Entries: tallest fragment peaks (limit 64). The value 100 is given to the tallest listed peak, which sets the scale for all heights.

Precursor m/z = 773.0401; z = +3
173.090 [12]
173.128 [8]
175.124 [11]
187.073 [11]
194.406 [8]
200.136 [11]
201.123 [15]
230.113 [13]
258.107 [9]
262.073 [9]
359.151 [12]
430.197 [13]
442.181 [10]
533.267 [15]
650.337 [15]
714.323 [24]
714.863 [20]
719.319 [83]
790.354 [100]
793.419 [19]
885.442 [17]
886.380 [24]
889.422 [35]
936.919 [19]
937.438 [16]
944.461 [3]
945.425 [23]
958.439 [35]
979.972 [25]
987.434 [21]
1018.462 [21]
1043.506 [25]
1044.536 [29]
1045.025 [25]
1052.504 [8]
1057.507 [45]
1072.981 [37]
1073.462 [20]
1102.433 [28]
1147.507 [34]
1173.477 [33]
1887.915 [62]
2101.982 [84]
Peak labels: 719.319 -> y7 | 790.354 -> y8 +A | 889.422 -> y9 +V | 1018.462 -> y10 +E | 1147.507 -> y11 +E | 1887.915 -> y18 | 944.461 -> y18^2 | 979.972 -> y19^2 +A | 173.090 -> b2 +TA | 230.113 -> b3 +G | 359.151 -> b4 +E | 430.197 -> b5 +A | 958.439 -> b10 | 1057.507 -> b11 +V | 650.337 -> b13^2 +IE | 201.123 -> y2-NH3 | 258.107 -> internal-AGE
Sequence: TAGEAGDEKVVIEEVAGEEDAAK (99%)
PTMs: none
Molecular formula: C96H157N25O41
Monoisotopic mass: 2316.0969 Da
Mass error: +0.7 ppm
Explained intensity: 49%
Backbone bonds with an ion: 11 of 22
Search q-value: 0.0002
Taxon: Drosophila melanogaster
Neutral mass: 2316.098 Da
Stretches of unproven order: T1-A2, G6-V10, G17-K23

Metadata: The origin of the sample is Drosophila melanogaster. Experimental condition: strain: S2 cells; material: nuclear extract; extract: immunoprecipitation eluate. Digestion: trypsin. Spectra were acquired on Orbitrap Fusion Lumos.